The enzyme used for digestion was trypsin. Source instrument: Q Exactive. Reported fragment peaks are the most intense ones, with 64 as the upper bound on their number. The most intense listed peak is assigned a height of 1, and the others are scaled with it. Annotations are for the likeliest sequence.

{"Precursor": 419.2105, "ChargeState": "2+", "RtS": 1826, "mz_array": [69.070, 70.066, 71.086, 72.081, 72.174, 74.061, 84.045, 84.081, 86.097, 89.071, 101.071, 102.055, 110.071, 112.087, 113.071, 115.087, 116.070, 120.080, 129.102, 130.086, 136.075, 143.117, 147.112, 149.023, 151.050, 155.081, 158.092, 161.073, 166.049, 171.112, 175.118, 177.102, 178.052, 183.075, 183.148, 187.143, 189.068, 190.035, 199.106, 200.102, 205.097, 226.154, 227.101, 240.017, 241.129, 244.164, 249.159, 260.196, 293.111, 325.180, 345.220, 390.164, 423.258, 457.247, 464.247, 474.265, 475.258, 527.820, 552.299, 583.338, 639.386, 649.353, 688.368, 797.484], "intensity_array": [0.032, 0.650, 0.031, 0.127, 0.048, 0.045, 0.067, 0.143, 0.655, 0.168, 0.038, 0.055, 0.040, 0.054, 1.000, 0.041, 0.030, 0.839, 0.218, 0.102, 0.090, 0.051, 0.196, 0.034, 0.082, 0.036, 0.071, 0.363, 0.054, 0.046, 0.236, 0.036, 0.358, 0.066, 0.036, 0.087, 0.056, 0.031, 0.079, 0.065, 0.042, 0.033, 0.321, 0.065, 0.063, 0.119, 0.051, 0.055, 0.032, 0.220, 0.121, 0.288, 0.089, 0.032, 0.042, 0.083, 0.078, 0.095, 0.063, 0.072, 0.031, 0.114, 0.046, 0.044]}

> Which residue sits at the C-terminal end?
It is lysine (K).

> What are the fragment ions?
immonium P: 70.07
immonium E-H2O: 84.05
immonium K-NH3: 84.08
immonium L/I: 86.10
immonium E: 102.06
y1-H2O: 129.10
y1-NH3: 130.09
immonium Y: 136.08
y1: 147.11
a2: 161.07
b2: 189.07
y2: 260.20
y5++: 325.18
int PEY: 390.16
y3: 423.26
y4: 552.30
y5: 649.35

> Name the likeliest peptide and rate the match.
{"GMPEYIK": 0.98}

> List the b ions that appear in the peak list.
b2.